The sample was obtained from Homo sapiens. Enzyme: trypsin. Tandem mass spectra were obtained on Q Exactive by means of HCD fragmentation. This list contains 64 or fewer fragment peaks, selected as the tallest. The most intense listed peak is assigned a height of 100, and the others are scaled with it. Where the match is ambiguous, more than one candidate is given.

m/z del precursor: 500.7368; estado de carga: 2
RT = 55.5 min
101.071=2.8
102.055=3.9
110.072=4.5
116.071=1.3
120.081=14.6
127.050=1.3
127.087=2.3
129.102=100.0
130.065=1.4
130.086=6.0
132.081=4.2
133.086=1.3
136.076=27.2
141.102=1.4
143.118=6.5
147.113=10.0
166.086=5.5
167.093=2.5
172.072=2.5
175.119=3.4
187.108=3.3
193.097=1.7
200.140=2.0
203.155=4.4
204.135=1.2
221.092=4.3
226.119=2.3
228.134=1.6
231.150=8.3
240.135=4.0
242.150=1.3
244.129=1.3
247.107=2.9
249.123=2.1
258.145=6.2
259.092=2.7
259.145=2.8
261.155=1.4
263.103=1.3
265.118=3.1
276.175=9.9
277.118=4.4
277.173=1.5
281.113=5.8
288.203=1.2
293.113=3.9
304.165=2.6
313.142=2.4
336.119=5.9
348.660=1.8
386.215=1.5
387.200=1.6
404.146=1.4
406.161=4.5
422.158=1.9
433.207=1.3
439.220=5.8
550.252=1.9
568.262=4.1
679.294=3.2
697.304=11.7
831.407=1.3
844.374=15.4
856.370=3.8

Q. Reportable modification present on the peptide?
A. Yes. Reportable: carbamidomethylation on the N-terminus.

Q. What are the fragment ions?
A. 129.102 -> a1 | 136.076 -> Y immonium | 844.374 -> y6 | 120.081 -> F immonium | 697.304 -> y5 | 147.113 -> y1 | 276.175 -> a2 | 258.145 -> y2-H2O | 130.086 -> y1-NH3 | 439.220 -> y3 | 406.161 -> int FEE | 277.118 -> int FE | 568.262 -> y4 | 102.055 -> E immonium | 293.113 -> int EY | 679.294 -> y5-H2O | 265.118 -> int EY-CO | 259.092 -> int EE | 304.165 -> b2 | 249.123 -> int FE-CO | 550.252 -> y4-H2O | 422.158 -> int EEY | 404.146 -> int EEY-H2O | 433.207 -> b3

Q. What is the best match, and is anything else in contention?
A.
1) [Carbamidomethyl]-VFEEYEK 0.90

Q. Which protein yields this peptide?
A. Annexin A8 (ANXA8, P13928), residues 216 to 222 (not unique: other genes encoding it, 1).